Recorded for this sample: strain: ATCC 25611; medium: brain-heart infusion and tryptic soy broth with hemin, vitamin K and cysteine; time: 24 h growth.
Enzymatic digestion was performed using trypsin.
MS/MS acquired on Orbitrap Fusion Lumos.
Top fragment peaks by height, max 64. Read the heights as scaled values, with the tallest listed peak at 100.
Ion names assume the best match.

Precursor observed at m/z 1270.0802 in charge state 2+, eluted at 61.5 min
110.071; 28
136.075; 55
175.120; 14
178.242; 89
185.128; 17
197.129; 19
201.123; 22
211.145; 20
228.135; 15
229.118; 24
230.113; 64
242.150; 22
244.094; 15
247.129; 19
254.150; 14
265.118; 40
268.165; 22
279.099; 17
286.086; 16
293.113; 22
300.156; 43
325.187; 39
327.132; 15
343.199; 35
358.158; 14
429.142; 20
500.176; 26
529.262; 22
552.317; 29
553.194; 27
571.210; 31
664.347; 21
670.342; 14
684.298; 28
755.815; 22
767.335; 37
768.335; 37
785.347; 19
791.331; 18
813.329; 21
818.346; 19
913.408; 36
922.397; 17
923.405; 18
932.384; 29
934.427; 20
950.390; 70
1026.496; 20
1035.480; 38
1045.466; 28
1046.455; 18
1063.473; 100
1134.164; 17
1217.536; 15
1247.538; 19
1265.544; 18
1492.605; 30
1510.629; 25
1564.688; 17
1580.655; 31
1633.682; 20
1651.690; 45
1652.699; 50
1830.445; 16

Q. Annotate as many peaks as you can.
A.
247.129: y2
293.113: b2
813.329: b6
950.390: b7
1063.473: b8
1265.544: b9
1580.655: b12
1651.690: b13
229.118: y2-H2O
553.194: b4-H2O
932.384: b7-H2O
1045.466: b8-H2O
1247.538: b9-H2O
1633.682: b13-H2O
265.118: a2
922.397: a7
1035.480: a8
300.156: int. IAD
325.187: int. LTQ-H2O
343.199: int. LTQ
358.158: int. DLE
110.071: H immonium
136.075: Y immonium
923.405: a7 isotope
1652.699: b13 isotope

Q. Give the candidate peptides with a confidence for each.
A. EYYDLEHLW[Oxidation]EDAALTQIADLD (confidence 90%)